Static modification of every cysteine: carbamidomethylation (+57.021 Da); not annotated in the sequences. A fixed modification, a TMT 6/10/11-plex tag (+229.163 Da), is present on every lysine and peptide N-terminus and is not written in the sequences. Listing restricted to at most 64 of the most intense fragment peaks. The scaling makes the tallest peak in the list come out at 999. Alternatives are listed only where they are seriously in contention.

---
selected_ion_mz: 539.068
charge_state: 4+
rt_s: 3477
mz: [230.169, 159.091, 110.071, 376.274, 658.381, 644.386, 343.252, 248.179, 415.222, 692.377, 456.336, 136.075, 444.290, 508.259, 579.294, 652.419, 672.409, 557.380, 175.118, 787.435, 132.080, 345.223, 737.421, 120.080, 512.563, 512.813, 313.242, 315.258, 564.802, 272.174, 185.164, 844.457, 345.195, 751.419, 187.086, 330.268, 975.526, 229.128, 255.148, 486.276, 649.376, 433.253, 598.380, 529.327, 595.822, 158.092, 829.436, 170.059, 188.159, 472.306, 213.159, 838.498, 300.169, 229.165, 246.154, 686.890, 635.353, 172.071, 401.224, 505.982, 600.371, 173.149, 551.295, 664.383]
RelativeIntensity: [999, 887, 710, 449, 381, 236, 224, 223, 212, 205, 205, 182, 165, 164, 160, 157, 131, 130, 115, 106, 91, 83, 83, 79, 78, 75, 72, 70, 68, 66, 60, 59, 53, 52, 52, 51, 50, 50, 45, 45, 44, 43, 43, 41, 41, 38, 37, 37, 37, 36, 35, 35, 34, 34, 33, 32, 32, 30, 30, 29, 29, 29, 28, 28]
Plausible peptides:
1. LLTDDGNKWLYK: 99%
Calculated mass: 2152.2501 Da | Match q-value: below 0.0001 | Precursor neutral mass: 2152.243 Da
Annotation:
imm(Y) 136.075
imm(W) 159.091
tag ion 230.169
a1 315.258
b1 343.252
y1 376.274
b2 456.336
GNK internal 529.327
b3 557.380
y5^2 598.380
b8-H2O^2 649.376
y3 652.419
b8^2 658.381
b4 672.409
b9^2 751.419
b5 787.435
y4 838.498
b6 844.457

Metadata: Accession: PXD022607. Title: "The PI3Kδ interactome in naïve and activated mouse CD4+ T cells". The sample comes from Mus musculus. Sample details: material: CD4+ T cell blasts; extract: streptavidin affinity purification; mixed: p110δ-AviTag vs control pull-down, unstimulated vs TCR-stimulated. Digestion of the proteins employed trypsin. MS instrument: Q Exactive Plus | fragmentation: HCD.